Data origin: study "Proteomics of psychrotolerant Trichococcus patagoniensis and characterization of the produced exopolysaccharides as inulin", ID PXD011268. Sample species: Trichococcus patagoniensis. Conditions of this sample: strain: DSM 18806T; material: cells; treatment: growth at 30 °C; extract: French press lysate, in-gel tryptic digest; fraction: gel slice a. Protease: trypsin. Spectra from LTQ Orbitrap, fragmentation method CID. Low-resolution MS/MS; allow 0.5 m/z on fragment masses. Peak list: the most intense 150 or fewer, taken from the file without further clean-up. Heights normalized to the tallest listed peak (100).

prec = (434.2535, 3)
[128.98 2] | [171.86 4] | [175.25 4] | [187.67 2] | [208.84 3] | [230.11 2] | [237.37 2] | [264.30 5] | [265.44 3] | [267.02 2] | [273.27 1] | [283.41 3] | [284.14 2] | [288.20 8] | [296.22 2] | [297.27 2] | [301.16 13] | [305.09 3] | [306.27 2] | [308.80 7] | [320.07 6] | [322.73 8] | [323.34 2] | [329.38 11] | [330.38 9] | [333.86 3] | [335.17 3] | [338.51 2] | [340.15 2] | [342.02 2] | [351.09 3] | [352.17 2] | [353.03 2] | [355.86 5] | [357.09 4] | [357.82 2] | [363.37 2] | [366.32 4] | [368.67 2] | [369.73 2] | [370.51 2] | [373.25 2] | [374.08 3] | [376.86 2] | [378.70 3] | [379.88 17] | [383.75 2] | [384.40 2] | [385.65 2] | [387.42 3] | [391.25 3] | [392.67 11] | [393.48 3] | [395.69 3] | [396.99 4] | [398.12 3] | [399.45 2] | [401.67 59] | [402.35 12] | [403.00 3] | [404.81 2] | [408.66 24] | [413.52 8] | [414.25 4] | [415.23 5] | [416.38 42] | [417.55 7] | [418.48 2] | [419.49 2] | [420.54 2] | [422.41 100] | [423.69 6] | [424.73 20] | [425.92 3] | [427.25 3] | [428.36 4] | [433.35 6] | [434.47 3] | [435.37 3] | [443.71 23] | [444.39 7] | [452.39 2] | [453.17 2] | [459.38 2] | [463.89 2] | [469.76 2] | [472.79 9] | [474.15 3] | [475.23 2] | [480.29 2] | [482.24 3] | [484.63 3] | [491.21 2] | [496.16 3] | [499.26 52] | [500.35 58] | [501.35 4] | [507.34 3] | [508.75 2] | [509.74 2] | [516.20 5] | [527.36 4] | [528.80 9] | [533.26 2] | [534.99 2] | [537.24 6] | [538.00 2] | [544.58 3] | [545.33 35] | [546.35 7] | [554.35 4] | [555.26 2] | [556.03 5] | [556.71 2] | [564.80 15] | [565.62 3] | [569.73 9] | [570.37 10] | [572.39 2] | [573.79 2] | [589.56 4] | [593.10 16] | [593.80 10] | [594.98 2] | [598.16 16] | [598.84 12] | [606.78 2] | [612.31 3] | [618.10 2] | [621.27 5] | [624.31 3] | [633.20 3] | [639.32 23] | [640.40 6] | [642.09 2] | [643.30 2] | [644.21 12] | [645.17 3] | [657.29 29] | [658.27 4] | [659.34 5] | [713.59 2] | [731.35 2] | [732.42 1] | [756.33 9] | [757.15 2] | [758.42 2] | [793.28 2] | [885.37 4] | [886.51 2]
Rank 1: RGIGDASVEKLR
Confidence: 0.99
Modified residues: none | Chemical formula: C54H97N19O18 | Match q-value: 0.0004 | Source protein: ATP-dependent DNA helicase (C8U37_10698, A0A2T5IMH2) | Position in protein: 419-430 | Measured neutral mass: 1299.739 Da
Explained peaks: 288.20 y2; 416.38 y3; 545.33 y4; 644.21 y5; 401.67 y7++; 499.26 b5; 570.37 b6; 657.29 b7; 329.38 b7++; 756.33 b8; 885.37 b9; 443.71 b9++; 639.32 b7-H2O; 417.55 y3 isotope; 546.35 y4 isotope; 640.40 b7-H2O isotope; 645.17 y5 isotope; 658.27 b7 isotope; 757.15 b8 isotope; 886.51 b9 isotope